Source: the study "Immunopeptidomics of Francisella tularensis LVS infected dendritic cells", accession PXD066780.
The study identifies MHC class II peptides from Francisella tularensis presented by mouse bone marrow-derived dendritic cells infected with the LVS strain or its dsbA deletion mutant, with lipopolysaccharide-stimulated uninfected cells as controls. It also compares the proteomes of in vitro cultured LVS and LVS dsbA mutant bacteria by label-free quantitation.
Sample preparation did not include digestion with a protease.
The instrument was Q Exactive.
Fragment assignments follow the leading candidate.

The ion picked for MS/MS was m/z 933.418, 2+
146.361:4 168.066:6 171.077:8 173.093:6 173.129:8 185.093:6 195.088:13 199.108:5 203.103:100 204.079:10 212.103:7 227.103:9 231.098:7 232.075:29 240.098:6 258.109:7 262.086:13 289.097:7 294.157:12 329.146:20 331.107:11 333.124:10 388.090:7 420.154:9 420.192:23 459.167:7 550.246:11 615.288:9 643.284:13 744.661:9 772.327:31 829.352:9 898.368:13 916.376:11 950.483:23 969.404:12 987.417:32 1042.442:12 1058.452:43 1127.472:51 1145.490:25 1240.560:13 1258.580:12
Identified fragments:
420.192	y(4)
195.088	b(2)
294.157	b(3)
643.284	b(6)
772.327	b(7)
829.352	b(8)
916.376	b(9)
987.417	b(10)
1058.452	b(11)
1145.490	b(12)
1258.580	b(13)
898.368	b(9)-H2O
969.404	b(10)-H2O
1127.472	b(12)-H2O
1240.560	b(13)-H2O
615.288	a(6)
204.079	internal C(cam)A-CO
232.075	internal C(cam)A
262.086	internal TC(cam)
289.097	internal C(cam)AG
333.124	internal TC(cam)A
420.154	internal STC(cam)A
Putative peptide: GHVEGYEGSAASISTC(cam)AGL (99%)
Theoretical neutral mass: 1864.8261 Da
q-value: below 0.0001
Measured neutral mass: 1864.821 Da
Residues the ladder does not order: G1-H2, E4-Y6, S14-T15, C16-L19